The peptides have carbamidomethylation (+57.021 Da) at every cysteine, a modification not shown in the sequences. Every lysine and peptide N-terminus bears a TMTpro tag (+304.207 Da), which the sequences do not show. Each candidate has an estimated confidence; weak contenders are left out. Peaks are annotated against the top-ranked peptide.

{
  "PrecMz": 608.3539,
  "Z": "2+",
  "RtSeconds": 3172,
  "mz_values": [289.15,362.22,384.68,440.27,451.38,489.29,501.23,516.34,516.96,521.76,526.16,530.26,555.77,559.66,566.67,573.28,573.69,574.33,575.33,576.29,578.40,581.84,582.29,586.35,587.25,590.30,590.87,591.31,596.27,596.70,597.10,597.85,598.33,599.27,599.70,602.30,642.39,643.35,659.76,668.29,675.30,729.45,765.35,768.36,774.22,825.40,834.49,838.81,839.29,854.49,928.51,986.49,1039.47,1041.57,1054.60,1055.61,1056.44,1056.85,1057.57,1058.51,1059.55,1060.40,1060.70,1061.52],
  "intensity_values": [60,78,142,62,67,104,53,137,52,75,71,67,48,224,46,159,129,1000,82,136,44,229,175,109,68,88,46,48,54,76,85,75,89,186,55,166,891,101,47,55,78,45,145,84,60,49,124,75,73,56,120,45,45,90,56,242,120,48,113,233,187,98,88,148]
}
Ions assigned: [(642.39, "y6"), (854.49, "y8"), (362.22, "b1"), (574.33, "b3"), (675.30, "b4"), (928.51, "b7"), (1041.57, "b8"), (599.27, "parent-18^2"), (575.33, "b3+i"), (643.35, "y6+i")]
Peptide: GPDTPGVLR
ID confidence: high, 90%
Modifications: only the fixed ones
Molecular formula: C47[13C]7H91N13[15N]2O16
Calculated mass: 1214.6944 Da
Error: -0.9 ppm
Matched intensity: 34%
Bond coverage: 5 of 8
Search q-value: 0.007
Source protein: Serine/threonine protein phosphatase (KY5_6116, A0A291QI31)
Organism: Streptomyces formicae
Neutral mass: 1214.693 Da
Order not fixed by the main ion series: P2-D3, P5-V7

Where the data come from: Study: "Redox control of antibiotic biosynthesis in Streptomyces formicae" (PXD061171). Origin (species): Streptomyces formicae. Sample conditions: material: whole-cell biomass; medium: SFM agar; time: 5 days growth. Proteins were cut into peptides with trypsin. Which instrument and fragmentation? Orbitrap Eclipse and CID. Fragment tolerance: 0.5 m/z.